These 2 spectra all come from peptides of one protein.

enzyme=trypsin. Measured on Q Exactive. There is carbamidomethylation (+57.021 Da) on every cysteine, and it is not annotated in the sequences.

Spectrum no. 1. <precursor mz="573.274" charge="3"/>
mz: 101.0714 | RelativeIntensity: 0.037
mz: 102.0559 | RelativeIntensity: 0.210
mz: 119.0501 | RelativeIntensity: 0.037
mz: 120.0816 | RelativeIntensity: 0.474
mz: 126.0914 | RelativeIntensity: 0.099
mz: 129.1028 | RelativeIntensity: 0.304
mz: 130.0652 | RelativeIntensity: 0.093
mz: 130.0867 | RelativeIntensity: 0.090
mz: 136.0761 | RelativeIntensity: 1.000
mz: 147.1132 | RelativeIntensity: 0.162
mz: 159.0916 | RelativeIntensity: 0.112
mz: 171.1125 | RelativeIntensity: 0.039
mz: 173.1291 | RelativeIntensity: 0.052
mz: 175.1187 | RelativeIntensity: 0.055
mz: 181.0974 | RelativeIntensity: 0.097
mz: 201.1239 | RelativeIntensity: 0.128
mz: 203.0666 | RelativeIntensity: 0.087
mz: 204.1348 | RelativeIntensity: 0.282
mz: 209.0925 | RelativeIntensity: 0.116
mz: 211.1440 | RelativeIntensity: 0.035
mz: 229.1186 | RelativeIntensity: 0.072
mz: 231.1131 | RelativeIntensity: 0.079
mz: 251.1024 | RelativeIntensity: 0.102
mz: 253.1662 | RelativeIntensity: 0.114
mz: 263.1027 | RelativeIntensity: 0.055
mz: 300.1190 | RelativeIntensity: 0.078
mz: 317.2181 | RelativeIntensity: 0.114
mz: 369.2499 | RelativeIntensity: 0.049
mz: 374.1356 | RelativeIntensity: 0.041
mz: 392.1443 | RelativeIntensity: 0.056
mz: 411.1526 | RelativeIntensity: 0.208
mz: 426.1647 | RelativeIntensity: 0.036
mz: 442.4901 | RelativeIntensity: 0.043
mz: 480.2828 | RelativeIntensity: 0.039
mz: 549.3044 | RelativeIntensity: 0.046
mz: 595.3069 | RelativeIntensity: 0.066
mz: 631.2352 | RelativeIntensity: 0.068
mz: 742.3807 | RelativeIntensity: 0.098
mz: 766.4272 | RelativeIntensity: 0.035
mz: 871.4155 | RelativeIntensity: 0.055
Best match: EPSDYGVVEFDYLGK [0.99]
Peak labels:
- y1, 147.1132
- y2, 204.1348
- y3, 317.2181
- y4, 480.2828
- y5, 595.3069
- y6, 742.3807
- y7, 871.4155
- y1-H2O, 129.1028
- y1-NH3, 130.0867
- b2-H2O, 209.0925
- b4-H2O, 411.1526
- b6-H2O, 631.2352
- a1, 102.0559
- int(LG), 171.1125
- int(VE-CO), 201.1239
- int(SD), 203.0666
- int(VE), 229.1186
- int(FD), 263.1027
- int(PSD), 300.1190
- int(EFD-H2O), 374.1356
- int(EFD), 392.1443
- int(FDY), 426.1647
- imm F, 120.0816
- imm Y, 136.0761

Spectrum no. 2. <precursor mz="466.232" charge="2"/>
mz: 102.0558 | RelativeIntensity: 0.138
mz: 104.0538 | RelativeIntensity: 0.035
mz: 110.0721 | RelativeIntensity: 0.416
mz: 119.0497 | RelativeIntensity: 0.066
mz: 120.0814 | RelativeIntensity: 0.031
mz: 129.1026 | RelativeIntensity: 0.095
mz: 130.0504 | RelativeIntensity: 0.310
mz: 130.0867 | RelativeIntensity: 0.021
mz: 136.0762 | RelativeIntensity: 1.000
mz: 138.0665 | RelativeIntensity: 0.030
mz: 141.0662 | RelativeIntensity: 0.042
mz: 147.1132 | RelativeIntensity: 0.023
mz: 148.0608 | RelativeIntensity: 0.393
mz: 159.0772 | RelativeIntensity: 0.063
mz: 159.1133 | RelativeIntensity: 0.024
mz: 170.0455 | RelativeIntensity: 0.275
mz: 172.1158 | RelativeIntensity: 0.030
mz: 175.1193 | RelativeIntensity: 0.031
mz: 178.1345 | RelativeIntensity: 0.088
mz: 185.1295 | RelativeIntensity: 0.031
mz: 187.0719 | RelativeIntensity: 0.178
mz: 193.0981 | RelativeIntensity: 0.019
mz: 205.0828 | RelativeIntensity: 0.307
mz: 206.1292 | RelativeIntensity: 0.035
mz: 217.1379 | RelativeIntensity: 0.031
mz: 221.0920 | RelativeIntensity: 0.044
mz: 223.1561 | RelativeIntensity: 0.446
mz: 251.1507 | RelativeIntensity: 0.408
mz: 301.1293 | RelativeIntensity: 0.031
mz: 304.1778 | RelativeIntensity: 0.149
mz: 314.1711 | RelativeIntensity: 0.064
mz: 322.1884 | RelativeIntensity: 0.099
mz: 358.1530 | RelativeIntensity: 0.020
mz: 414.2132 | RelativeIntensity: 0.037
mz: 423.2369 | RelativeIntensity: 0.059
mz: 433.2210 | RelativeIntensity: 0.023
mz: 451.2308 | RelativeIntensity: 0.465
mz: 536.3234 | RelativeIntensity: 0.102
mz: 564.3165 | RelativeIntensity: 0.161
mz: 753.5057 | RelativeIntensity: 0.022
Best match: HIAEIYGE [0.99]
Peak labels:
- y1, 148.0608
- y2, 205.0828
- b2, 251.1507
- b3, 322.1884
- b4, 451.2308
- b5, 564.3165
- y1-H2O, 130.0504
- y2-H2O, 187.0719
- b3-H2O, 304.1778
- b4-H2O, 433.2210
- a2, 223.1561
- a4, 423.2369
- a5, 536.3234
- int(IA), 185.1295
- int(YG-CO), 193.0981
- int(YG), 221.0920
- int(IAE), 314.1711
- imm E, 102.0558
- imm H, 110.0721
- imm Y, 136.0762

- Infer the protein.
  Glucose-1-phosphate thymidylyltransferase (rmlA, A0A0B7GPD2, Treponema phagedenis).

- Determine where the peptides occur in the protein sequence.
  EPSDYGVVEFDYLGK (142-156), HIAEIYGE (286-293).

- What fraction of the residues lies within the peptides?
  The covered part amounts to 23 of 293 residues (8%).